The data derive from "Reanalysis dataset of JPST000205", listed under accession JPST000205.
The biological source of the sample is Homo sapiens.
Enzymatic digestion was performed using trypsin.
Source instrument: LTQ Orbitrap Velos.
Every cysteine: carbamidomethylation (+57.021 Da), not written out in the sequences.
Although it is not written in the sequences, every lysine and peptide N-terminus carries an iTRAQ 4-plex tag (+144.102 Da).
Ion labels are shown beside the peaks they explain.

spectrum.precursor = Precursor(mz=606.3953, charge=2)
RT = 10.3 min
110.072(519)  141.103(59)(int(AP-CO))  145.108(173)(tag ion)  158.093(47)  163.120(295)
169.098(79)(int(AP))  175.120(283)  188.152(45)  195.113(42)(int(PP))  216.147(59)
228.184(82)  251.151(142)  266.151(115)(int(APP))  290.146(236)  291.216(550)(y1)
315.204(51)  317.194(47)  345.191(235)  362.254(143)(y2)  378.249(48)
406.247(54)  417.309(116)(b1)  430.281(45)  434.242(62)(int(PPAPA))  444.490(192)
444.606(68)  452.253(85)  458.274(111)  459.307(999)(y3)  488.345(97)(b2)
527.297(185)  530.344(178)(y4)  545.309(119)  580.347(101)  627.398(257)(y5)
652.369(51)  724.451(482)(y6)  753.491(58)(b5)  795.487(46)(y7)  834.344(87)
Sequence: KAPPAPAK (confidence 99%)
Modified residues: only the fixed ones
Monoisotopic mass: 1210.7763 Da
Precursor mass error: -0.2 ppm
Share of listed intensity explained: 52%
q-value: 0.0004
Protein: Cytoplasmic 60S subunit biogenesis factor ZNF622 (ZNF622, Q969S3)
Protein positions: 146-153
Organism: Homo sapiens